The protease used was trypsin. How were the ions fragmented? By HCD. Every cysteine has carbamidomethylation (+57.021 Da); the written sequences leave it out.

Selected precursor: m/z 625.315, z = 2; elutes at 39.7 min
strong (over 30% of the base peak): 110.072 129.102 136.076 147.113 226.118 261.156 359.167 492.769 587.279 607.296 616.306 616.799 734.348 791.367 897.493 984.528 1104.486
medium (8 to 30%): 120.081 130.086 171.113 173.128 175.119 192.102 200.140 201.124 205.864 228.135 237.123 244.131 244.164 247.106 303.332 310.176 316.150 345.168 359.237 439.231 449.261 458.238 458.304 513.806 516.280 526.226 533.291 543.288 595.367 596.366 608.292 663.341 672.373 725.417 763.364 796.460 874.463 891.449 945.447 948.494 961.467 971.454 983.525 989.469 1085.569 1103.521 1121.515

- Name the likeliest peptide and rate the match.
  1) RSDVEFGPTNK | secure, 99%

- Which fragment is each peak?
  imm(F) 120.081; y1-H2O 129.102; y1-NH3 130.086; y1 147.113; y2-NH3 244.131; y2 261.156; b3 359.167; b4 458.238; y5 516.280; b5 587.279; prec-H2O++ 616.306; prec-NH3++ 616.799; y6 663.341; b6 734.348; b7 791.367; y8 891.449; b9-H2O 971.454; b9 989.469; b10 1103.521

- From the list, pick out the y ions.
  y1, y2, y5, y6 and y8.